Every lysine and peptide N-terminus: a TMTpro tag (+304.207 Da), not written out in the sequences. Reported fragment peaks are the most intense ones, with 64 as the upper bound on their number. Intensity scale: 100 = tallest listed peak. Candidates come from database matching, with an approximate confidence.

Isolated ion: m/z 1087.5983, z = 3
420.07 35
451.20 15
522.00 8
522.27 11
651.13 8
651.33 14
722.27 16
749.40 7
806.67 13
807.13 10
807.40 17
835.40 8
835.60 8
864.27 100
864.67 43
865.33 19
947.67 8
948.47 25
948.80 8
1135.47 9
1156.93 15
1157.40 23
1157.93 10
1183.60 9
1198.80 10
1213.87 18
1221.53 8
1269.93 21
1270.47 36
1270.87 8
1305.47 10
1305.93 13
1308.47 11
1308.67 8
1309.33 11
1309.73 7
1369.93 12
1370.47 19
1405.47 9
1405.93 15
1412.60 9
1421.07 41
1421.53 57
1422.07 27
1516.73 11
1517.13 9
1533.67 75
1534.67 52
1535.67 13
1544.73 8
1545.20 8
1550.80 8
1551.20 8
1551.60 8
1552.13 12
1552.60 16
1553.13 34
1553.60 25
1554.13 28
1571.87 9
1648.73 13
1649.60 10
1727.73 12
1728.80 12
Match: N(deam)GFIQSLKDDPSQSAN(deam)LLAEAK
Chance of being right: 0.75
Alternatives: N(deam)GFIQSLKDDPSQ(deam)SANLLAEAK, probability 0.10; NGFIQ(deam)SLKDDPSQSAN(deam)LLAEAK, probability 0.05
These differ only in where the modification sits.
Source protein: Immunoglobulin G-binding protein A (spa, P38507)
Annotated peaks, taking the likeliest candidate: 451.20 [y1]; 522.27 [y2]; 651.33 [y3]; 722.27 [y4]; 835.40 [y5]; 948.47 [y6]; 1221.53 [y9]; 1533.67 [y12]; 1648.73 [y13]; 1198.80 [y17++]; 1421.53 [y21++]; 420.07 [b1]; 749.40 [b8++]; 807.13 [b9++]; 1727.73 [b10]; 864.27 [b10++]; 1157.40 [b16++]; 1213.87 [b17++]; 1270.47 [b18++]; 1305.93 [b19++]; 1370.47 [b20++]; 1405.93 [b21++]; 1516.73 [y12-NH3]; 1534.67 [y12 iso1]; 1649.60 [y13 iso1]; 1728.80 [b10 iso1]

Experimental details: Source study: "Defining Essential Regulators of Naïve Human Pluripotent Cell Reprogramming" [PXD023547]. Organism: Homo sapiens. The peptides result from digestion with trypsin. MS/MS on Orbitrap Fusion Lumos, fragmentation by CID. Fragments were measured at unit resolution, so match them within 0.5 m/z.